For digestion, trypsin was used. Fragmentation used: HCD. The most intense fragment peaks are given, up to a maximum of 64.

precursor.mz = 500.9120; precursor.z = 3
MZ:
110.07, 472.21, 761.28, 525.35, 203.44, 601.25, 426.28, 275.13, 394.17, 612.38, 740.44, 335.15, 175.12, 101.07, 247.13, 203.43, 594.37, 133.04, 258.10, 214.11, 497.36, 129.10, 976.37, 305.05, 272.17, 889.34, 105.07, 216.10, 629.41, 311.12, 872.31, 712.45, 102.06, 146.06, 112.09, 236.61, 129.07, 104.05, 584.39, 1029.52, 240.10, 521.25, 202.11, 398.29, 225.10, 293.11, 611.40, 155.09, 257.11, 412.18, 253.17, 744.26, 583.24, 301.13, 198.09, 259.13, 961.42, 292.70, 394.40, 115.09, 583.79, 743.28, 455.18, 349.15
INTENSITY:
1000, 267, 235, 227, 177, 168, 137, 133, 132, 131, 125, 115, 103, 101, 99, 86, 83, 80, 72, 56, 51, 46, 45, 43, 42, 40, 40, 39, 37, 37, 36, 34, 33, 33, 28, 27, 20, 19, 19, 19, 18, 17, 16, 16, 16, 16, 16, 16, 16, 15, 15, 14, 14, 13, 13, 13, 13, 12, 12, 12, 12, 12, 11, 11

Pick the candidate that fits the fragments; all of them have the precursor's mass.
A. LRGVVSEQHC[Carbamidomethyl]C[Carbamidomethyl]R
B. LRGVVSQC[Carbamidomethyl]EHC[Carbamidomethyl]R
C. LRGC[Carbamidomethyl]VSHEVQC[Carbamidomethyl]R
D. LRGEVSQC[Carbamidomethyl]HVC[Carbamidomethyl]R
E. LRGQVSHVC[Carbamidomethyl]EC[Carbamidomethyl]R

Candidate B.

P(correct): 99%
Annotation:
* 110.07 = H immonium
* 472.21 = y3
* 761.28 = y5
* 525.35 = b5
* 601.25 = y4
* 426.28 = b4
* 612.38 = b6
* 740.44 = b7
* 335.15 = y2
* 175.12 = y1
* 101.07 = Q immonium
* 594.37 = b6-H2O
* 133.04 = C(cam) immonium
* 497.36 = a5
* 976.37 = y7
* 889.34 = y6
* 216.10 = internal-SQ
* 872.31 = y6-NH3
* 712.45 = a7
* 102.06 = E immonium
* 112.09 = R-NH3 immonium
* 236.61 = y3²⁺
* 584.39 = a6
* 1029.52 = b9
* 398.29 = a4
* 253.17 = b2-NH3
* 744.26 = y5-NH3
* 583.24 = y4-H2O
* 301.13 = y4²⁺
* 198.09 = internal-SQ-H2O
* 583.79 = b10²⁺
* 743.28 = y5-H2O
* 455.18 = y3-NH3